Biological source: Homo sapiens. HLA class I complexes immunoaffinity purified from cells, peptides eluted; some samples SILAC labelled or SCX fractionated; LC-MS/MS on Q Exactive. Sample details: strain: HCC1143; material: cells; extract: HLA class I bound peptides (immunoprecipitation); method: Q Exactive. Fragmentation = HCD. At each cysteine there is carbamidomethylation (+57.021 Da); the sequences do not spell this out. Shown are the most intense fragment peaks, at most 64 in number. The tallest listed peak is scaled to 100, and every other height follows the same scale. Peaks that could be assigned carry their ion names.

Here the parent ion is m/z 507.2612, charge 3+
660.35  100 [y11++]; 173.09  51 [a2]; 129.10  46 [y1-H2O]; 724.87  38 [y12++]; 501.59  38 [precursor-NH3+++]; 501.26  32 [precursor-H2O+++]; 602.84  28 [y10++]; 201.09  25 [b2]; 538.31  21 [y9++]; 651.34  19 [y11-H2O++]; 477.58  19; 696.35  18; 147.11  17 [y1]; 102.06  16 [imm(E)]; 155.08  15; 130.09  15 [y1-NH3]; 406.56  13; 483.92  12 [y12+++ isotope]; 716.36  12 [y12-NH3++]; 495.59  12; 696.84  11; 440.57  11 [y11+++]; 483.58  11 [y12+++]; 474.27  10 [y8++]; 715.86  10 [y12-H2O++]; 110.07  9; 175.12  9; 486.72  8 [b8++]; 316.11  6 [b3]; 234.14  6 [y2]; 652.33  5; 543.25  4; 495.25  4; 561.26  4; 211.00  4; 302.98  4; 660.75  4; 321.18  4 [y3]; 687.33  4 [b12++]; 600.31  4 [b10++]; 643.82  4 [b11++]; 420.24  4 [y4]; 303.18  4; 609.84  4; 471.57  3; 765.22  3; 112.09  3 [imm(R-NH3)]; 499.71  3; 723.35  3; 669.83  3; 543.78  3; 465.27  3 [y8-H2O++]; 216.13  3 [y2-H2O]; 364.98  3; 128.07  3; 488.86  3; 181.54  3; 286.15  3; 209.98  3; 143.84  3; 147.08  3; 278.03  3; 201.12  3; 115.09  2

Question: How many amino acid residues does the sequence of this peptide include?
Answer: 13 residues long.

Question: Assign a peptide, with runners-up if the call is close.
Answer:
  AEDEKQRDKVSSK - 0.99